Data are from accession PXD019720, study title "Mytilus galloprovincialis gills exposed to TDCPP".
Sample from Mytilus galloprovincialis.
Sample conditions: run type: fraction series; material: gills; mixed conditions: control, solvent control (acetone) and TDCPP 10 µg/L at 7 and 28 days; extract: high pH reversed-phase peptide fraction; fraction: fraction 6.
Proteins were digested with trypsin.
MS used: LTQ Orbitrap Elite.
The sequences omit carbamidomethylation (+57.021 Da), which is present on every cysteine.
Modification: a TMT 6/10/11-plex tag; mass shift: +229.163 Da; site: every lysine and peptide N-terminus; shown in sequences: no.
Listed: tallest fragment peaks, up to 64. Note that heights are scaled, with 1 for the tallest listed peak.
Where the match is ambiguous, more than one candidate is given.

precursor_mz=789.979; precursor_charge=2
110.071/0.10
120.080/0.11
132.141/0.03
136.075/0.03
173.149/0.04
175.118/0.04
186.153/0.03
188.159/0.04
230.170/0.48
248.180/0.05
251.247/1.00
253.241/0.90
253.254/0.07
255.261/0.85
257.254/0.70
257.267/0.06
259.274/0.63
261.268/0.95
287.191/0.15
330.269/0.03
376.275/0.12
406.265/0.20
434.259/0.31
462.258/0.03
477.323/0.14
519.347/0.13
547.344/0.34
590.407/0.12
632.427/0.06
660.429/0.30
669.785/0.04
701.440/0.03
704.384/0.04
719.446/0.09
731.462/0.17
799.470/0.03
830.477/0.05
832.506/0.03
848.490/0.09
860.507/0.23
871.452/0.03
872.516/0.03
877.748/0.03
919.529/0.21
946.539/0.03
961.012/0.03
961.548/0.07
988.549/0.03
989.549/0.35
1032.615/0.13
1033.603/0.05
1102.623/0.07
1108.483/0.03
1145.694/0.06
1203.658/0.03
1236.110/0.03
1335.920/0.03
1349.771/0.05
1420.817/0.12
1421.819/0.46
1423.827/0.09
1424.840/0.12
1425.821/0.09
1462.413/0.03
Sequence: GFLLAEELTK
Conf.: 99%
Theoretical neutral mass: 1577.9434 Da
Intensity explained: 37%
Cleavages seen: 9 of 9
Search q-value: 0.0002
Protein match: EF-hand domain-containing protein (MGAL_10B084533, A0A8B6ETD0)
Organism: Mytilus galloprovincialis
Measured neutral mass: 1577.943 Da
Residues the ladder does not order: none
Fragment matches: 120.08 [immonium F], 230.17 [intact tag], 287.19 [b(1)], 376.28 [y(1)], 406.27 [a(2)], 434.26 [b(2)], 477.32 [y(2)], 519.35 [a(3)], 547.34 [b(3)], 590.41 [y(3)], 632.43 [a(4)], 660.43 [b(4)], 701.44 [y(4)-H2O], 719.45 [y(4)], 731.46 [b(5)], 830.48 [y(5)-H2O], 832.51 [a(6)], 848.49 [y(5)], 860.51 [b(6)], 919.53 [y(6)], 961.55 [a(7)], 989.55 [b(7)], 1032.62 [y(7)], 1102.62 [b(8)], 1145.69 [y(8)]